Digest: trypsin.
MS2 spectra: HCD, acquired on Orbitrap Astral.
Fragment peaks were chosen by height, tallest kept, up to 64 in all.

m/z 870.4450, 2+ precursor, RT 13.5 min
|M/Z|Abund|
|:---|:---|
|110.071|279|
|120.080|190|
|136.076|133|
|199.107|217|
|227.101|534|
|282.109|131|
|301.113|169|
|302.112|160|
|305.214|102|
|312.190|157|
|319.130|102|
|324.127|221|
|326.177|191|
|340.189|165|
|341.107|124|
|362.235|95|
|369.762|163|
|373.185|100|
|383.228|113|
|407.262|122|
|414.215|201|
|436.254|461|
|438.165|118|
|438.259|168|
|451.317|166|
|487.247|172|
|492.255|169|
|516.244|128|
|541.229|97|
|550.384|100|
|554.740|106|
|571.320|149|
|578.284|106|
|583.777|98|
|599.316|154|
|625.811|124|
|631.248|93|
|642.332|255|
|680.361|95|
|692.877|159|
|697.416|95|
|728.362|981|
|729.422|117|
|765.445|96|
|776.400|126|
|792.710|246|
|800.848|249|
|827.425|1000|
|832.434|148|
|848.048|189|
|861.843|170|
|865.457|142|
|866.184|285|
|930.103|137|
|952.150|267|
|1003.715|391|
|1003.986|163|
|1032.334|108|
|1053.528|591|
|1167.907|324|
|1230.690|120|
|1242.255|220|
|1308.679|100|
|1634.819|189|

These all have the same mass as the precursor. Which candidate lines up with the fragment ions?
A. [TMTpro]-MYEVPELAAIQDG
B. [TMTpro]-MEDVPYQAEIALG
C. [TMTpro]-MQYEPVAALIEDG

A.

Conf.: 99%
Peak annotations:
mz,ion
827.43,b(4)
728.36,b(3)
1053.53,b(6)
436.25,b(1)
301.11,y(3)-H2O
599.32,b(2)
571.32,a(2)
136.08,immonium Y
305.21,intact tag
1308.68,b(9)